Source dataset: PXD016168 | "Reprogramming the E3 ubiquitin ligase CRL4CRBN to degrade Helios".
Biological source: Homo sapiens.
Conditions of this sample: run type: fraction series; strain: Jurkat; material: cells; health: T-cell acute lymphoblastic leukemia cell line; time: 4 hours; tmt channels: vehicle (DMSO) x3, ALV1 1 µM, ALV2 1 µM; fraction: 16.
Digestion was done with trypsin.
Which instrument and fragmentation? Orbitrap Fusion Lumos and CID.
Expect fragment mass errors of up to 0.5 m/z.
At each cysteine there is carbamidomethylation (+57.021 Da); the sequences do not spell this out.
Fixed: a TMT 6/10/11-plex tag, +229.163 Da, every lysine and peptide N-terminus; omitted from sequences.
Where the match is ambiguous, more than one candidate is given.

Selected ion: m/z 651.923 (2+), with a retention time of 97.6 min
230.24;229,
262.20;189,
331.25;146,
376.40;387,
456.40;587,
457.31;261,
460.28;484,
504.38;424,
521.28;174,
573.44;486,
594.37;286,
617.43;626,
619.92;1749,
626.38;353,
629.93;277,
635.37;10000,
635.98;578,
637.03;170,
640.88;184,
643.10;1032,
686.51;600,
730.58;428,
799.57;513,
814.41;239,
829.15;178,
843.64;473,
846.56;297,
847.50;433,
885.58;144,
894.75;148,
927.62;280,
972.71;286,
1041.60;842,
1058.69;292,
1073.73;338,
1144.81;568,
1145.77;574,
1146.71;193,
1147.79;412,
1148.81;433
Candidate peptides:
#1 TELLLQK (99%)
Matched intensity: 23%; Bond coverage: 6 of 6; From protein: Centrosomal protein of 152 kDa (CEP152, O94986); Location: 1006-1012; Species: Homo sapiens; Precursor neutral mass: 1301.831 Da
Fragment annotation:
m/z 331.25: b1
m/z 376.40: y1
m/z 460.28: b2
m/z 504.38: y2
m/z 573.44: b3
m/z 617.43: y3
m/z 643.10: p-H2O²⁺
m/z 686.51: b4
m/z 730.58: y4
m/z 799.57: b5
m/z 843.64: y5
m/z 927.62: b6
m/z 972.71: y6